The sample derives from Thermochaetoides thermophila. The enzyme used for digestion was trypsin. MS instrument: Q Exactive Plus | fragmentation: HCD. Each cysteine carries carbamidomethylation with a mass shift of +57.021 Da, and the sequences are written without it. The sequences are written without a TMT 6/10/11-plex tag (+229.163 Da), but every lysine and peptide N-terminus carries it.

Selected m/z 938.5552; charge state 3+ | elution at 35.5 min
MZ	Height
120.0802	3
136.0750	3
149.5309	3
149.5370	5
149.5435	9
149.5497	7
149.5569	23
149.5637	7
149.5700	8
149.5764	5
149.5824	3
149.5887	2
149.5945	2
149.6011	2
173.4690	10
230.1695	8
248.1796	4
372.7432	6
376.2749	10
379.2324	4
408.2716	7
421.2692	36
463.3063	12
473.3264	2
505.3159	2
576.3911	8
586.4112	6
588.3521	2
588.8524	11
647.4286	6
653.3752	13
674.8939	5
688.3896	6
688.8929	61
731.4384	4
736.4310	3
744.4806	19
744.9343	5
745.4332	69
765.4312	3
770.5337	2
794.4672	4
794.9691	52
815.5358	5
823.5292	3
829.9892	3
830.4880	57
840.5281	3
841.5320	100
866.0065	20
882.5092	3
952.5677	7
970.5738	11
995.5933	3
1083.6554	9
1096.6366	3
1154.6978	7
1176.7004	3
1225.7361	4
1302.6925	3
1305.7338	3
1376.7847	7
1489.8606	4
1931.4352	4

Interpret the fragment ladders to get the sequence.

For the precursor at m/z 938.5552 in charge state 3+, the neutral mass is 2812.644 Da.

y series, reading in from the C-terminus, initial value water plus a proton (19.018):
y1 376.2749: +357.2571 = K(+229.16)
y2 463.3063: +87.0314 = S
y3 576.3911: +113.0848 = L/I
y4 647.4286: +71.0375 = A
y5 744.4806: +97.0520 = P
y6 841.5320: +97.0514 = P
y7 970.5738: +129.0418 = E
y8 1083.6554: +113.0816 = L/I
y9 1154.6978: +71.0424 = A
y10 1225.7361: +71.0383 = A
Whole peptide (MH+) minus the last y ion: 1587.91 = a gap that this step does not resolve

b ions in order from the N-terminus, measured from a proton (1.007):
b(n) 815.5358: +814.5285 = a gap that this step does not resolve
b(n) 1176.7004: +361.1646 = a gap that this step does not resolve
b(n) 1305.7338: +129.0334 = E
b(n) 1376.7847: +71.0509 = A
b(n) 1489.8606: +113.0759 = L/I

Across the two ladders, b 1489.8606 to the complement of y 1225.7361: 99.06 = V

These singly charged ions give only part of the sequence: [814.5285][361.1646]EALVAALEPPALSK. Each L may be isoleucine.

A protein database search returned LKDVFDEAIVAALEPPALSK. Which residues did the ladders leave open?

- [TMT6plex]-LK[TMT6plex]D: calculated 814.532, observed 814.5285
- VFD: calculated 361.164, observed 361.1646
Whole peptide: calculated 2812.656 Da, measured 2812.644.

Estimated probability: 99%
Annotated peaks: 120.0802: immonium F, 230.1695: whole tag, 372.7432: y5++, 376.2749: y1, 379.2324: int. PPAL, 408.2716: b3++, 421.2692: y6++, 463.3063: y2, 576.3911: y3, 588.8524: b6++, 647.4286: y4, 653.3752: b7++, 688.8929: b8++, 736.4310: b9-H2O++, 744.4806: y5, 745.4332: b9++, 794.9691: b10++, 815.5358: b3, 823.5292: y6-H2O, 830.4880: b11++, 841.5320: y6, 866.0065: b12++, 952.5677: y7-H2O, 970.5738: y7, 1083.6554: y8, 1154.6978: y9, 1176.7004: b6, 1225.7361: y10, 1305.7338: b7, 1376.7847: b8, 1489.8606: b9